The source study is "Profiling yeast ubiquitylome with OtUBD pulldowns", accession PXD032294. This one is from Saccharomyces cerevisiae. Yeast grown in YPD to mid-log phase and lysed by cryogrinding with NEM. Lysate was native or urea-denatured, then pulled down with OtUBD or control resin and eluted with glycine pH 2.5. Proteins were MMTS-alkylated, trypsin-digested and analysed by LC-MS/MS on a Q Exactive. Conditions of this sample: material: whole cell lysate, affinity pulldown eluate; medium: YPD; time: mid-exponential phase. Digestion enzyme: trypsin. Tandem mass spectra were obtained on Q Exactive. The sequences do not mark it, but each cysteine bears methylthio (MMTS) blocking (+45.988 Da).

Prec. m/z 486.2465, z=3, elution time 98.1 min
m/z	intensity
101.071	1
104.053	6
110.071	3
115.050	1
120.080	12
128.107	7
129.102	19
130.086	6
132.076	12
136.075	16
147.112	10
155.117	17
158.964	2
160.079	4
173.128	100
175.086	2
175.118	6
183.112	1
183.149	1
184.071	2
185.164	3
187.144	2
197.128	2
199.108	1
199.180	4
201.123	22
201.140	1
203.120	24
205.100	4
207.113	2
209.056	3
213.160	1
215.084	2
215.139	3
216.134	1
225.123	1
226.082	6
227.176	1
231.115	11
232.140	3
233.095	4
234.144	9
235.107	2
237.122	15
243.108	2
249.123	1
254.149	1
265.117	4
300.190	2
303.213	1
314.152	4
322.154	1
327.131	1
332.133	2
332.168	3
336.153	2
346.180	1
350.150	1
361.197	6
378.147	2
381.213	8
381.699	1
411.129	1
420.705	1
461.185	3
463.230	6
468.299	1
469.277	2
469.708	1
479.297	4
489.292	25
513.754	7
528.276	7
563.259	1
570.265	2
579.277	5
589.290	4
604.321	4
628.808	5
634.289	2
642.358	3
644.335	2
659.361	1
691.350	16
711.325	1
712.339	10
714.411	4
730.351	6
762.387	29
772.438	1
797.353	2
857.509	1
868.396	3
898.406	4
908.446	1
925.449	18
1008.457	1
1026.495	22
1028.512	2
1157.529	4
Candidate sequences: {"SIVMTYASDWRK": 0.99}
Monoisotopic mass: 1455.7180 Da
Precursor mass error: -0.2 ppm
Organism: Saccharomyces cerevisiae
Measured neutral mass: 1455.718 Da
Fragment ions: 104.053: Imm-M, 129.102: y1-H2O, 130.086: y1-NH3, 136.075: Imm-Y, 147.112: y1, 173.128: a2, 183.112: b2-H2O, 185.164: IV-CO internal, 201.123: b2, 203.120: VM-CO internal, 205.100: MT-CO internal, 207.113: YA-CO internal, 213.160: IV internal, 215.084: MT-H2O internal, 231.115: VM internal, 233.095: MT internal, 235.107: YA internal, 237.122: TY-CO internal, 265.117: TY internal, 300.190: b3, 303.213: y2, 336.153: TYA internal, 346.180: y5^2, 381.699: y6^2, 463.230: y7^2, 489.292: y3, 513.754: y8^2, 570.265: y9-H2O^2, 579.277: y9^2, 604.321: y4, 628.808: y10^2, 691.350: y5, 762.387: y6, 925.449: y7, 1026.495: y8, 1157.529: y9